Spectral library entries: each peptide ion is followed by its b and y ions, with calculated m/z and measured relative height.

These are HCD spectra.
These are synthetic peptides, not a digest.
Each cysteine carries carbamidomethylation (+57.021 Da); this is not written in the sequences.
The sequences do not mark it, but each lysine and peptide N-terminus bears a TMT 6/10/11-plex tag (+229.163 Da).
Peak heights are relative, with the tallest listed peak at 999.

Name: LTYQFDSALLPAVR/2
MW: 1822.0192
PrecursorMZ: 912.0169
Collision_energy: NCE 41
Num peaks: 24
175.119 739 y1+
274.187 80 y2+
343.254 999 b1+
345.224 30 y3+
442.277 569 y4+
444.302 519 b2+
555.361 140 y5+
607.365 300 b3+
668.445 70 y6+
735.424 470 b4+
739.482 80 y7+
826.515 819 y8+
882.492 70 b5+
941.541 100 y9+
997.519 230 b6+
1084.551 180 b7+
1088.610 120 y10+
1155.588 200 b8+
1216.668 70 y11+
1268.672 90 b9+
1379.732 70 y12+
1381.756 20 b10+
1480.779 100 y13+
1648.915 20 b13+

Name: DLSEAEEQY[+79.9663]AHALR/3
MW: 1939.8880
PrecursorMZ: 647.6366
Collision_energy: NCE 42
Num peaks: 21
175.119 529 y1+
248.653 180 y4++
284.172 50 y5++
288.203 230 y2+
345.197 380 b1+
359.240 509 y3+
405.687 50 y6++
458.281 350 b2+
496.299 370 y4+
545.313 509 b3+
567.336 370 y5+
674.356 999 b4+
745.393 529 b5+
810.366 240 y6+
874.436 330 b6+
938.424 50 y7+
1003.478 100 b7+
1067.467 30 y8+
1131.537 30 b8+
1196.510 20 y9+
1267.547 10 y10+

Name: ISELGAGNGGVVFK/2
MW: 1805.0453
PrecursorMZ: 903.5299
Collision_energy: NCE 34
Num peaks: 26
343.254 719 b1+
376.276 939 y1+
430.286 280 b2+
523.344 999 y2+
559.329 999 b3+
622.413 599 y3+
672.413 679 b4+
721.481 70 y4+
729.434 480 b5+
778.502 180 y5+
800.472 410 b6+
835.524 340 y6+
857.493 190 b7+
949.567 140 y7+
971.536 220 b8+
1006.588 380 y8+
1028.557 90 b9+
1077.625 190 y9+
1085.579 220 b10+
1134.647 509 y10+
1184.647 340 b11+
1247.731 360 y11+
1283.716 310 b12+
1376.774 120 y12+
1430.784 110 b13+
1463.806 460 y13+

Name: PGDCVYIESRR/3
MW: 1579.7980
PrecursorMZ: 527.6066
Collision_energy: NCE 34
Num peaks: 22
166.114 30 y2++
175.119 699 y1+
209.630 539 y3++
274.151 40 y4++
330.693 120 y5++
384.244 50 b2+
412.225 230 y6++
418.252 190 y3+
461.759 50 y7++
499.271 729 b3+
541.774 999 y8++
547.295 270 y4+
599.288 50 y9++
627.798 60 y10++
659.302 719 b4+
660.379 170 y5+
703.850 460 b10++
758.370 569 b5+
823.442 140 y6+
921.434 250 b6+
1034.518 30 b7+
1163.560 60 b8+

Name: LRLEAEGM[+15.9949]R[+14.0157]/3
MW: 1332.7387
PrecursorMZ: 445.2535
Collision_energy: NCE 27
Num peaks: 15
189.135 500 y1+
250.181 490 b2++
261.621 60 y4++
297.139 150 y5++
306.723 70 b3++
343.254 60 b1+
371.245 999 b4++
393.191 609 y3+
406.763 180 b5++
471.285 639 b6++
499.795 539 b7++
522.234 490 y4+
573.313 809 b8++
593.271 689 y5+
835.398 80 y7+

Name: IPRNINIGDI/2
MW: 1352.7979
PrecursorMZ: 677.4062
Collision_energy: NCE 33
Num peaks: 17
132.102 30 y1+
247.129 40 y2+
304.150 20 y3+
343.254 310 b1+
412.271 20 b5++
417.234 20 y4+
469.293 120 b6++
525.835 90 b7++
554.345 100 b8++
596.408 10 b3+
611.859 999 b9++
823.535 10 b5+
937.578 30 b6+
1011.558 250 y9+
1050.662 10 b7+
1107.684 10 b8+
1222.711 10 b9+

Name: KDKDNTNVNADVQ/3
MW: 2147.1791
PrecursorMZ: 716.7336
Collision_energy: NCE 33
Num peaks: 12
147.076 121 y1+
246.145 30 y2+
351.731 91 b2++
587.874 242 b4++
644.895 30 b5++
702.455 30 b2+
752.440 151 b7++
801.975 151 b8++
858.996 212 b9++
894.515 121 b10++
952.028 999 b11++
1001.562 182 b12++

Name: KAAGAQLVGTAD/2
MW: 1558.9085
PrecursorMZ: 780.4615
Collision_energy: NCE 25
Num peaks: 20
205.082 50 y2+
306.130 20 y3+
363.151 40 y4+
462.219 70 y5+
493.313 160 b6++
549.855 500 b7++
575.304 30 y6+
587.428 20 b1+
599.390 999 b8++
627.900 300 b9++
658.465 20 b2+
678.424 559 b10++
703.362 20 y7+
713.943 310 b11++
729.502 20 b3+
857.561 40 b5+
985.620 60 b6+
1098.703 90 b7+
1197.772 60 b8+
1254.793 20 b9+

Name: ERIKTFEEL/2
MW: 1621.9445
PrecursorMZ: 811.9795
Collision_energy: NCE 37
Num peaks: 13
132.102 30 y1+
359.213 110 b1+
493.332 180 b4++
498.284 70 y6++
515.314 220 b2+
543.855 110 b5++
617.390 160 b6++
628.398 50 b3+
632.877 340 y8++
681.911 789 b7++
746.432 999 b8++
995.561 110 y6+
1108.645 100 y7+

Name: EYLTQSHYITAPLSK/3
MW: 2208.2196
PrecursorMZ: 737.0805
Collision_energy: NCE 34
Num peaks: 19
337.226 20 y4++
359.213 120 b1+
376.276 480 y1+
463.308 400 y2+
522.276 290 b2+
544.782 370 b7++
576.392 130 y3+
626.314 200 b8++
635.360 330 b3+
673.445 999 y4+
682.856 50 b9++
736.408 250 b4+
744.482 250 y5+
845.529 350 y6+
864.466 390 b5+
951.498 709 b6+
958.613 170 y7+
1088.557 50 b7+
1121.677 90 y8+

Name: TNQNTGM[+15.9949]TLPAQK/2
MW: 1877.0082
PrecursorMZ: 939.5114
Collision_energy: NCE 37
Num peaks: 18
331.218 120 b1+
376.276 300 y1+
445.261 130 b2+
504.334 200 y2+
517.299 20 y7++
573.319 140 b3+
575.371 50 y3+
672.424 999 y4+
687.362 180 b4+
785.508 330 y5+
788.410 110 b5+
845.431 120 b6+
886.556 110 y6+
992.467 50 b7+
1093.515 80 b8+
1191.661 20 y9+
1206.599 70 b9+
1502.747 20 b12+